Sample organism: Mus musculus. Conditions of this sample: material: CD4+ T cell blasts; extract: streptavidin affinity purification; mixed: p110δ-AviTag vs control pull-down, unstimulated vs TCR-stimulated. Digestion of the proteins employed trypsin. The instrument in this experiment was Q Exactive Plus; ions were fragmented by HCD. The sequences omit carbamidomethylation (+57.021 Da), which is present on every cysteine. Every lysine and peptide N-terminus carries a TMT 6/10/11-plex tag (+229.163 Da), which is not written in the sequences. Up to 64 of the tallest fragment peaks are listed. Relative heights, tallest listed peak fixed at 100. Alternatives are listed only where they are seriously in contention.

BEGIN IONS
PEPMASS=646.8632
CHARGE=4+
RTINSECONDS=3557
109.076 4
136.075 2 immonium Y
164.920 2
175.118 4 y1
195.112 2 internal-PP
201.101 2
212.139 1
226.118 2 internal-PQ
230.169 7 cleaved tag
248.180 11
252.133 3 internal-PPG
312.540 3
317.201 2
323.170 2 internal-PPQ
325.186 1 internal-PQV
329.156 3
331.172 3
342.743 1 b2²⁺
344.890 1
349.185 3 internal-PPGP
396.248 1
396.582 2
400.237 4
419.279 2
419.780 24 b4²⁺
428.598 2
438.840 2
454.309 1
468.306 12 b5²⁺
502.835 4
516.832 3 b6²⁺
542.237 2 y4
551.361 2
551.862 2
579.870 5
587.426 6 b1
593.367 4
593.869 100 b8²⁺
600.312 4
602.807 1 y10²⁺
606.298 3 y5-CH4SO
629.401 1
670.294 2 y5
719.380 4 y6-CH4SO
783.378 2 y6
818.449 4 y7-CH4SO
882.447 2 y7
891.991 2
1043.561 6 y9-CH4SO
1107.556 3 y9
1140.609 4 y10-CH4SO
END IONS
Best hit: KPPGPPPGPPPPQVLQM(ox)YGR
Probability: 0.99
Modifications: oxidation on M17 | Chemical formula: C114[13C]8H192N28[15N]2O29S | Intensity explained: 74% | Protein: WW domain-binding protein 11 (Wbp11, Q923D5) | Residues: 198-217 | Neutral mass: 2583.424 Da | Residues whose order the peaks leave open: P3-G4, P7-G8, P12-Q13, M17-G19